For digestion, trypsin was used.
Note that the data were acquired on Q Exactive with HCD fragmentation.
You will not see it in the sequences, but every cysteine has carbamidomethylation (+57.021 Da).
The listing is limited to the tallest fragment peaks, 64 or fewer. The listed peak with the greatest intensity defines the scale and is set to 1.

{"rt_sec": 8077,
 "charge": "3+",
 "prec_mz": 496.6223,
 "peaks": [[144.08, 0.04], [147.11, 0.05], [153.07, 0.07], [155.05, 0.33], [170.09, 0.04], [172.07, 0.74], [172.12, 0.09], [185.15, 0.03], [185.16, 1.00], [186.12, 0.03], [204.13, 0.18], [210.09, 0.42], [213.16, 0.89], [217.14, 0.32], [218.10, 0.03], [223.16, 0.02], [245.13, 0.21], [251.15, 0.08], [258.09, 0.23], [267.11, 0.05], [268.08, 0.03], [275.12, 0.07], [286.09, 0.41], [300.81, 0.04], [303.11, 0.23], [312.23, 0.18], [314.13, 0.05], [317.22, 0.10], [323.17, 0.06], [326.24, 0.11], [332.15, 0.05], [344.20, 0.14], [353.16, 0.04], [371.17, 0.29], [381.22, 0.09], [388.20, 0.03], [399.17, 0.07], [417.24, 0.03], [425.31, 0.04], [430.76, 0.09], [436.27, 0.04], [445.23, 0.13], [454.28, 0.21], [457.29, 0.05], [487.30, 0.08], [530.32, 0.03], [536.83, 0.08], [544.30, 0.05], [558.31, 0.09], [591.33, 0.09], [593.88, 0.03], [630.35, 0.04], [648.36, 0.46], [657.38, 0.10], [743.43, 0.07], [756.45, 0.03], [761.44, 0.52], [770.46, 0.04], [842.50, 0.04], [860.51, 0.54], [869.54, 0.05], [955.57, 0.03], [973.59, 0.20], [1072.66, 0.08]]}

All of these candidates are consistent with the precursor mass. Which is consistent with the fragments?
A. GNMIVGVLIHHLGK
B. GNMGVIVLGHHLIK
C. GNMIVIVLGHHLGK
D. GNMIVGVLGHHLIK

Choose C, GNMIVIVLGHHLGK. Matched b and y fragment ions: 11 for A, 3 for B, 16 for C and 7 for D.

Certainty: 99%
Assignments:
mz,ion
144.08,a2
147.11,y1
155.05,b2-17
172.07,b2
185.16,IV-28 internal
186.12,y2-18
204.13,y2
213.16,IV internal
217.14,MI-28 internal
223.16,HL-28 internal
245.13,MI internal
251.15,HL internal
275.12,a3
286.09,b3-17
303.11,b3
312.23,VIV internal
317.22,y3
326.24,IVI internal
332.15,GHH internal
344.20,MIV internal
381.22,y7^2+
399.17,b4-17
425.31,IVIV internal
430.76,y8^2+
436.27,y4-18
445.23,LGHH internal
454.28,y4
457.29,MIVI internal
487.30,y9^2+
536.83,y10^2+
591.33,y5
648.36,y6
761.44,y7
860.51,y8
973.59,y9
1072.66,y10